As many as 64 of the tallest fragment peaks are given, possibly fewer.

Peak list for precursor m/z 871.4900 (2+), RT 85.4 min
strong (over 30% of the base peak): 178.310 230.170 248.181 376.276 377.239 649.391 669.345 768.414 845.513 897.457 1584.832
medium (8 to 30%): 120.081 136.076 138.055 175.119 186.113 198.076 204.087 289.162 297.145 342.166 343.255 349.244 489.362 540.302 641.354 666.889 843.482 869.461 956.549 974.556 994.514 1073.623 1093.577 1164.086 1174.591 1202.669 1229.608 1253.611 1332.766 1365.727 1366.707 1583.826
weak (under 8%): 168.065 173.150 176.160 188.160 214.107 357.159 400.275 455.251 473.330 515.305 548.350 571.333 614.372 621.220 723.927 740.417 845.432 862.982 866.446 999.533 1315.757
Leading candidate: [+229.1629]-FYEVEPVC[+57.0215]IK[+229.1629] [highly likely, 90%]
Modified residues: a TMT 6/10/11-plex tag on the N-terminus, carbamidomethylation on C8 and a TMT 6/10/11-plex tag on K10
Elemental formula: C76[13C]8H130N14[15N]2O21S
Precursor mass error: +7.4 ppm
Share of listed intensity explained: 56%
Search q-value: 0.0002
Residues the ladder does not order: none
Peak identities: [(230.170, "whole tag"), (845.513, "y(5)"), (376.276, "y(1)"), (897.457, "b(5)"), (669.345, "b(3)"), (768.414, "b(4)"), (377.239, "b(1)"), (649.391, "y(3)"), (540.302, "b(2)"), (974.556, "y(6)"), (349.244, "a(1)"), (489.362, "y(2)"), (1073.623, "y(7)"), (1365.727, "y(9)"), (869.461, "a(5)"), (1202.669, "y(8)"), (136.076, "imm. Y"), (1093.577, "b(7)"), (1253.611, "b(8)"), (994.514, "b(6)"), (641.354, "a(3)"), (956.549, "y(6)-18"), (120.081, "imm. F"), (740.417, "a(4)"), (357.159, "int PVC[+57.0215]")]

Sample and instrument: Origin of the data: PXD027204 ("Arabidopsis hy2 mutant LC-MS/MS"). The sample was obtained from Arabidopsis thaliana. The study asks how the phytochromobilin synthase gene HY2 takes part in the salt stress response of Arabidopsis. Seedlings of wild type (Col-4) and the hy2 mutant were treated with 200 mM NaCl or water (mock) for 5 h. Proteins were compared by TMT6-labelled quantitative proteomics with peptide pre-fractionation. Sample details: strain: Col-4; material: seedlings; genotype: wild type; medium: half-strength Murashige and Skoog, 1% sucrose, agar; fraction: 5. Cleavage enzyme: trypsin. Measured on Orbitrap Fusion Lumos (HCD).